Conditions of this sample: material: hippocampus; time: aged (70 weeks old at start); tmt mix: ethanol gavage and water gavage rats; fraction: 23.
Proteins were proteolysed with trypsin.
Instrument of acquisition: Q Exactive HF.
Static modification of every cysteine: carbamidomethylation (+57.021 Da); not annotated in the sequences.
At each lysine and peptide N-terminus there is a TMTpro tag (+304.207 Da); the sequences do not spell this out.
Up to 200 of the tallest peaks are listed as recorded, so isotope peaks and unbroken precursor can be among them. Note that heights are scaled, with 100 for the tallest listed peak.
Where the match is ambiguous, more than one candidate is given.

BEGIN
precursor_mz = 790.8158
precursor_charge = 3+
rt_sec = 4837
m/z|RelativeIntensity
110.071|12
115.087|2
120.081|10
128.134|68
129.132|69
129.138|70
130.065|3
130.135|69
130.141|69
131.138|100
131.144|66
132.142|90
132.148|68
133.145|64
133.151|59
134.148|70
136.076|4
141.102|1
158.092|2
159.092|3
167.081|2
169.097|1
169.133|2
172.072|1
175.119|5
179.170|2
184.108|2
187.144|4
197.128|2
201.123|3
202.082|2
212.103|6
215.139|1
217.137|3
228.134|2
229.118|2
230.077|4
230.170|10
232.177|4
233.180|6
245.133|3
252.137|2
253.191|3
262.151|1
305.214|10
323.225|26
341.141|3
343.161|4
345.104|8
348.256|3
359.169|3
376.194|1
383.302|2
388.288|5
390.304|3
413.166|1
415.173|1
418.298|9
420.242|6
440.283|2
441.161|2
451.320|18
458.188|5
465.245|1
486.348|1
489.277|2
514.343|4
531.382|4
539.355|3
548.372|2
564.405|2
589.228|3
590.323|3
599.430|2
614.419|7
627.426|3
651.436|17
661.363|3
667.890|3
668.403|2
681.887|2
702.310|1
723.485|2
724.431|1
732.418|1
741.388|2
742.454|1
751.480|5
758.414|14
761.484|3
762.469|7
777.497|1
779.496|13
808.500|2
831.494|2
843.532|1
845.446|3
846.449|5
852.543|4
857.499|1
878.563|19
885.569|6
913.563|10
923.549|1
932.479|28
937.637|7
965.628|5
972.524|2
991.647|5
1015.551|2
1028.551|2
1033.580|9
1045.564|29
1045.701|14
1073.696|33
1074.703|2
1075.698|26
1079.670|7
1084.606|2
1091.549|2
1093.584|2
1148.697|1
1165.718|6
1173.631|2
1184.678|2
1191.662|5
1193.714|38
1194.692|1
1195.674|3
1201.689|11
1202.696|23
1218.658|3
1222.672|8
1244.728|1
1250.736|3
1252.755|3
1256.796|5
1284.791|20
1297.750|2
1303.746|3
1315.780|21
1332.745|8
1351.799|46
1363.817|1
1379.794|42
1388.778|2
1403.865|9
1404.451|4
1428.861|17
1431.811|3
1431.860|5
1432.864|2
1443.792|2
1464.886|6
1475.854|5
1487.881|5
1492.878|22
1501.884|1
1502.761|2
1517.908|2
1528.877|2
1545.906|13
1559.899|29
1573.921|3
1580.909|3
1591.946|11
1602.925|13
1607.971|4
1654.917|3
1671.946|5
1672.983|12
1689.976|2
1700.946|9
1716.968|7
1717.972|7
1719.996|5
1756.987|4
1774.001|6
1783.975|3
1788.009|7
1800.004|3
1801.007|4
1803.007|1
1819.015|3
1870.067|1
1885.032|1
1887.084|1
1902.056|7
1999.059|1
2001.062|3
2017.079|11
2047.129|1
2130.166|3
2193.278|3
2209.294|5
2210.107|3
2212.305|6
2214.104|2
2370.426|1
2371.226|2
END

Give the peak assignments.
128.13 → reporter ion
129.13 → reporter ion
129.14 → reporter ion
130.14 → reporter ion
130.14 → reporter ion
131.14 → reporter ion
131.14 → reporter ion
132.14 → reporter ion
132.15 → reporter ion
133.15 → reporter ion
133.15 → reporter ion
134.15 → reporter ion
159.09 → imm. W
305.21 → cleaved tag
415.17 → internal NNW
420.24 → b1+
451.32 → y1+
651.44 → y3+
681.89 → b6-NH3++
761.48 → y4-H2O+
762.47 → y4-NH3+
779.50 → y4+
852.54 → b2+
878.56 → y5+
937.64 → a3+
965.63 → b3+
991.65 → y6+
1079.67 → b4+
1165.72 → a5+
1193.71 → b5+
1351.80 → a6+
1379.79 → b6+
1388.78 → y9-NH3+
1464.89 → a7+
1475.85 → b7-NH3+
1492.88 → b7+
1591.95 → b8+
1720.00 → b9+
2370.43 → parent+

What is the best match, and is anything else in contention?
DKINNWIVQLSK (confidence 0.99)

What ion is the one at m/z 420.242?
m/z 420.242, ion b1+, the first residue (D), charge 1+.

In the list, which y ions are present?
y1, y3, y4, y5 and y6.